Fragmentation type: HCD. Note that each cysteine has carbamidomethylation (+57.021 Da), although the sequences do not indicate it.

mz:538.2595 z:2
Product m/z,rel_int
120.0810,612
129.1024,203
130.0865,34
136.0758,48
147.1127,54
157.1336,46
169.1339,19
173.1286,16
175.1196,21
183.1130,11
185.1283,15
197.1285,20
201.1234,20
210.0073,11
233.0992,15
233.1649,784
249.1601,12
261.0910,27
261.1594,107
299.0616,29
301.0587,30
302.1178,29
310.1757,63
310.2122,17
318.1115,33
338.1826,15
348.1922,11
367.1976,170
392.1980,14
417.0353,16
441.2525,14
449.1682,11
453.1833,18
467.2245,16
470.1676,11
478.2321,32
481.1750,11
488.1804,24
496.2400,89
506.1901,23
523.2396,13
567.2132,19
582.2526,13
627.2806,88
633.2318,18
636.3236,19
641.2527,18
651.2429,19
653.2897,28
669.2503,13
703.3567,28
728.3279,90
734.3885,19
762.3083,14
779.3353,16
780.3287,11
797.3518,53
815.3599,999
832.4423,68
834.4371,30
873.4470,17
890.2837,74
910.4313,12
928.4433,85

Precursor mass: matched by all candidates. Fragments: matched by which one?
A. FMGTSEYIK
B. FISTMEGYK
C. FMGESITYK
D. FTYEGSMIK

Option B: FISTMEGYK. Per candidate, the matched b and y ions number 2 for A, 10 for B, 3 for C and 2 for D.

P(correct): 99%
Identified fragments:
y7: 815.3599
a2: 233.1649
F immonium: 120.0810
y1-H2O: 129.1024
y3: 367.1976
b2: 261.1594
y6: 728.3279
y4: 496.2400
y5: 627.2806
y8: 928.4433
y2: 310.1757
y1: 147.1127
y7-H2O: 797.3518
Y immonium: 136.0758
y1-NH3: 130.0865
int. MEG: 318.1115
y4-H2O: 478.2321
int. ME: 261.0910
int. IS: 201.1234
int. IS-CO: 173.1286
y8-H2O: 910.4313
int. IS-H2O: 183.1130
int. MEGY: 481.1750
b3: 348.1922
int. STME: 449.1682